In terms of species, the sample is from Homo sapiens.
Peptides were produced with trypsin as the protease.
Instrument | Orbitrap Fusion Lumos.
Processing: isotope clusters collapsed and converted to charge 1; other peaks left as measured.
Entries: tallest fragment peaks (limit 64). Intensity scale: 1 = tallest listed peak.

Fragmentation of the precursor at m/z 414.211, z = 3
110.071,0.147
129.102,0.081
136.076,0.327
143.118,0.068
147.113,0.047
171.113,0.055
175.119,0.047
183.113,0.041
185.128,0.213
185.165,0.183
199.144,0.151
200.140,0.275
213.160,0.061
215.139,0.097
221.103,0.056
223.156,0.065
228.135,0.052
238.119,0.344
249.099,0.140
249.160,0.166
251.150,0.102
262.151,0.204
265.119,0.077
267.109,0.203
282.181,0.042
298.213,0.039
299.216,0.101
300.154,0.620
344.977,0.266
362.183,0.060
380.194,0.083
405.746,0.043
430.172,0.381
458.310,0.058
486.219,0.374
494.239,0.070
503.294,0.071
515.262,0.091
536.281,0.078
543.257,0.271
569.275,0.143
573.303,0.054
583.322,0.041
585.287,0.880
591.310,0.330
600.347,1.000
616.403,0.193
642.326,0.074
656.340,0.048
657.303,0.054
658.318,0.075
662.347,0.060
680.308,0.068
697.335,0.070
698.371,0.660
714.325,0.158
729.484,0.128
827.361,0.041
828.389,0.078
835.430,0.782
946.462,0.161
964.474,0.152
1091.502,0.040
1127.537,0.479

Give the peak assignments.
[(185.128, "y1"), (300.154, "y2"), (486.219, "y4"), (585.287, "y5"), (698.371, "y6"), (835.430, "y7"), (964.474, "y8"), (1127.537, "y9"), (543.257, "b4"), (656.340, "b5"), (946.462, "y8-18"), (249.160, "a2"), (515.262, "a4"), (143.118, "int. VA-28"), (171.113, "int. VA"), (185.165, "int. IV-28"), (213.160, "int. IV"), (223.156, "int. HI-28"), (249.099, "int. EH-18"), (251.150, "int. HI"), (267.109, "int. EH"), (362.183, "int. EHI-18"), (380.194, "int. EHI"), (430.172, "int. YEH"), (110.071, "imm(H)"), (136.076, "imm(Y)")]

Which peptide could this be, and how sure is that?
LYEHIVADDR[Label:13C(6)15N(4)] - 99%

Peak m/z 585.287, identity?
m/z 585.287 is labelled y5, which refers to the last 5 residues (VADDR), charge 1+.

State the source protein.
Lanosterol synthase (LSS, P48449), residues 319 to 328.